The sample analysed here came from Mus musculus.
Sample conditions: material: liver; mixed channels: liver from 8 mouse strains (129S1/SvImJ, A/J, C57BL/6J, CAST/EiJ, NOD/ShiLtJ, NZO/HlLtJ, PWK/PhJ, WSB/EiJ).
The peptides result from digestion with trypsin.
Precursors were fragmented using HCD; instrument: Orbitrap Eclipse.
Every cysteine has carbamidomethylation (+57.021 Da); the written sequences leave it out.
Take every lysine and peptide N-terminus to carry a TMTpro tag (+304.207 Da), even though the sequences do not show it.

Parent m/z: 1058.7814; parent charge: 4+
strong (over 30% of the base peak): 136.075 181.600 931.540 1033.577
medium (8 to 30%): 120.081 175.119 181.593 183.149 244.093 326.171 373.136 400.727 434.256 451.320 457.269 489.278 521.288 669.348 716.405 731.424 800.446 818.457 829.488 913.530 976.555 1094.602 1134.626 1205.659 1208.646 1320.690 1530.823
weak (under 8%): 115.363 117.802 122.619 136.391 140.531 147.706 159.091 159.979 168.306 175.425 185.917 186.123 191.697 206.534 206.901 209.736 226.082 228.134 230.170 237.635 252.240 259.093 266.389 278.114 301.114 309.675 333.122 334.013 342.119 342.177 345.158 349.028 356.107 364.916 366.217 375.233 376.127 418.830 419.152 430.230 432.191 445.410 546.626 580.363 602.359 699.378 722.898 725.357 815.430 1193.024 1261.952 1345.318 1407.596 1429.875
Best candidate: ESPLSLYNEELVSMNVQGDYEPIDATGFININSLR
Est. probability: 99%
Molecular formula: C180[13C]7H292N44[15N]2O63S
Mass error: +0.2 ppm
Backbone bonds with an ion: 19 of 34
Species: Mus musculus
Matched peaks: imm. F = 120.081, imm. Y = 136.075, y1 = 175.119, int(NE-H2O) = 226.082, int(VQ) = 228.134, int(NE) = 244.093, int(EE) = 259.093, int(YN) = 278.114, int(QGD) = 301.114, int(PID) = 326.171, int(SMN) = 333.122, int(NVQ) = 342.177, int(MNV) = 345.158, int(NEE) = 373.136, y3 = 375.233, int(VSMN) = 432.191, b1 = 434.256, y4 = 489.278, b2 = 521.288, y5 = 602.359, y6-NH3 = 699.378, y6 = 716.405, b4 = 731.424, b5-H2O = 800.446, b5 = 818.457, y7 = 829.488, b6-H2O = 913.530, b6 = 931.540, y8 = 976.555, y9 = 1033.577, b7 = 1094.602, y10 = 1134.626, y11 = 1205.659, b8 = 1208.646, y12 = 1320.690, y14 = 1530.823